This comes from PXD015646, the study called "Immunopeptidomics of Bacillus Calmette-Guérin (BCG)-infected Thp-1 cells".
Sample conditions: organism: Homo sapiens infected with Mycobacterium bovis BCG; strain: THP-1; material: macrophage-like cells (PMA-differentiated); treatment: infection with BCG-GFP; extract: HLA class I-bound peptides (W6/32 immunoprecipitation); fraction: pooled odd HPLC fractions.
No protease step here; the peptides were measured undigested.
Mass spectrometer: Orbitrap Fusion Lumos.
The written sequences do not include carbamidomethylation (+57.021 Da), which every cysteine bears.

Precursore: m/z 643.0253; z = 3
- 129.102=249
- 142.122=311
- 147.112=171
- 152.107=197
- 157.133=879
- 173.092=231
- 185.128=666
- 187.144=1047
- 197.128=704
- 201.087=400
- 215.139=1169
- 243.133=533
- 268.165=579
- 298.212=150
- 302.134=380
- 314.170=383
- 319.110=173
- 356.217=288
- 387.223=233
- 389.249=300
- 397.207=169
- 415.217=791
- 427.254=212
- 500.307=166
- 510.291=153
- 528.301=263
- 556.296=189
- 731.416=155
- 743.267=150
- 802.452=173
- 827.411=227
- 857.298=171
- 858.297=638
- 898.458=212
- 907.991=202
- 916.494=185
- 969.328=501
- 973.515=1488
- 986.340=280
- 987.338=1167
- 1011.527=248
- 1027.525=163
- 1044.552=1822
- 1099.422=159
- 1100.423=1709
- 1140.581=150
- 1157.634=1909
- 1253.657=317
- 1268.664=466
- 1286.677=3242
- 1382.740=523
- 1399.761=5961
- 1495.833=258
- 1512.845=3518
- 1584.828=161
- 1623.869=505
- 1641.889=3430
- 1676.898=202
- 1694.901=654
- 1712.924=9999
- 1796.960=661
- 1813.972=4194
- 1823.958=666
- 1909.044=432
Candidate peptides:
* LTAEILELAGNAARDNKK (confidence 0.99)
Modifications: none | Molecular formula: C82H143N25O28 | Calculated monoisotopic mass: 1926.0534 Da | Mass error: +0.3 ppm | Explained intensity: 85%
Ions assigned:
- 129.102=249 (y1-H2O)
- 142.122=311 (unassigned)
- 147.112=171 (y1)
- 152.107=197 (unassigned)
- 157.133=879 (internal-LA-CO)
- 173.092=231 (internal-TA)
- 185.128=666 (internal-LA)
- 187.144=1047 (a2)
- 197.128=704 (b2-H2O)
- 201.087=400 (internal-AE)
- 215.139=1169 (b2)
- 243.133=533 (internal-EI)
- 268.165=579 (b3-H2O)
- 298.212=150 (unassigned)
- 302.134=380 (internal-TAE)
- 314.170=383 (internal-AEI)
- 319.110=173 (unassigned)
- 356.217=288 (internal-EIL)
- 387.223=233 (a4)
- 389.249=300 (y3)
- 397.207=169 (b4-H2O)
- 415.217=791 (b4)
- 427.254=212 (internal-AEIL)
- 500.307=166 (a5)
- 510.291=153 (b5-H2O)
- 528.301=263 (b5)
- 556.296=189 (unassigned)
- 731.416=155 (y6)
- 743.267=150 (unassigned)
- 802.452=173 (y7)
- 827.411=227 (unassigned)
- 857.298=171 (unassigned)
- 858.297=638 (unassigned)
- 898.458=212 (unassigned)
- 907.991=202 (unassigned)
- 916.494=185 (y8)
- 969.328=501 (unassigned)
- 973.515=1488 (y9)
- 986.340=280 (unassigned)
- 987.338=1167 (unassigned)
- 1011.527=248 (unassigned)
- 1027.525=163 (y10-NH3)
- 1044.552=1822 (y10)
- 1099.422=159 (unassigned)
- 1100.423=1709 (unassigned)
- 1140.581=150 (unassigned)
- 1157.634=1909 (y11)
- 1253.657=317 (unassigned)
- 1268.664=466 (y12-H2O)
- 1286.677=3242 (y12)
- 1382.740=523 (y13-NH3)
- 1399.761=5961 (y13)
- 1495.833=258 (unassigned)
- 1512.845=3518 (y14)
- 1584.828=161 (unassigned)
- 1623.869=505 (y15-H2O)
- 1641.889=3430 (y15)
- 1676.898=202 (unassigned)
- 1694.901=654 (y16-H2O)
- 1712.924=9999 (y16)
- 1796.960=661 (y17-NH3)
- 1813.972=4194 (y17)
- 1823.958=666 (unassigned)
- 1909.044=432 (unassigned)